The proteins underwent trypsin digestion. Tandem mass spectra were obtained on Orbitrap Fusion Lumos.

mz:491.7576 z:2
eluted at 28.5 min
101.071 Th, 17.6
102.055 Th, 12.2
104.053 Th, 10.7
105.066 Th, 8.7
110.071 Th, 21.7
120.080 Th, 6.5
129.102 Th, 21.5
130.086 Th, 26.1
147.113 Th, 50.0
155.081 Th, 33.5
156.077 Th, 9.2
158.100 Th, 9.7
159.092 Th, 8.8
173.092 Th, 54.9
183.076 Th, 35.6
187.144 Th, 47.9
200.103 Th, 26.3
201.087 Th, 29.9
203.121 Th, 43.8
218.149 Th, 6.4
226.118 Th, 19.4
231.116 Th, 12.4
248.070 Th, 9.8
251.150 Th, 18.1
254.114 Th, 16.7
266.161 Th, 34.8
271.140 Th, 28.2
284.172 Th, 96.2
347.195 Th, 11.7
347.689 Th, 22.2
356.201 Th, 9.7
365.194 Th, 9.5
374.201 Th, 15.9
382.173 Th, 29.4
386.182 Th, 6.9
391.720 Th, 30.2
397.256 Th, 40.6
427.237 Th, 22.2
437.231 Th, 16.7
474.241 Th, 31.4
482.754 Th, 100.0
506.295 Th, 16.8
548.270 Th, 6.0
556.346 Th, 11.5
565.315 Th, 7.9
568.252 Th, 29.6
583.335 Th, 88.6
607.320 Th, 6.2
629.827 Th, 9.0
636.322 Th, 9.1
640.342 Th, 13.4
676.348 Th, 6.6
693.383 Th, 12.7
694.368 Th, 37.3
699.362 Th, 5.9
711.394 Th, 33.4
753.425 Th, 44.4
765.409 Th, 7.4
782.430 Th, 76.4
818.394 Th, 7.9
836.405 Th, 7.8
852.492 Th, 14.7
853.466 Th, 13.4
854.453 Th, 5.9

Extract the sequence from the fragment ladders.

In neutral form, the 2+ precursor at m/z 491.7576 has a mass of 981.501 Da.

Take water plus a proton (19.018) as the start and read the y series from the C-terminus:
y1 147.113: +128.095 = K
y2 284.172: +137.059 = H
y3 397.256: +113.084 = L/I
y4 583.335: +186.079 = W
y5 711.394: +128.059 = Q
y6 782.430: +71.036 = A
y7 853.466: +71.036 = A
From the last y ion to the intact peptide (MH+): 129.04 = E

The b ladder begins at 1.007 (a proton) and is read from the N-terminus:
b2 201.087: +200.080 = perhaps A + E (order unknown)
b(n) 836.405: +635.318 = an unresolved gap
What remains between the final b ion and the whole peptide (MH+, less water)? 128.09 = K

Spectrum assigned to EAAQWLHK (calc. 981.503 Da). Note that the steps do not separate L from I.

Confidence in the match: 99%
Fragment ions: 101.07 -> imm. Q, 102.06 -> a1, 110.07 -> imm. H, 129.10 -> y1-H2O, 130.09 -> y1-NH3, 147.11 -> y1, 159.09 -> imm. W, 173.09 -> a2, 183.08 -> b2-H2O, 200.10 -> int. AQ, 201.09 -> b2, 251.15 -> int. LH, 254.11 -> b3-H2O, 266.16 -> y2-H2O, 271.14 -> int. AAQ, 284.17 -> y2, 347.69 -> y5-NH3^2, 356.20 -> y5^2, 382.17 -> b4-H2O, 386.18 -> int. AQW, 391.72 -> y6^2, 397.26 -> y3, 427.24 -> y7^2, 437.23 -> int. WLH, 482.75 -> precursor-H2O^2, 568.25 -> b5-H2O, 583.34 -> y4, 694.37 -> y5-NH3, 711.39 -> y5, 765.41 -> y6-NH3, 782.43 -> y6, 818.39 -> b7-H2O, 836.41 -> b7, 853.47 -> y7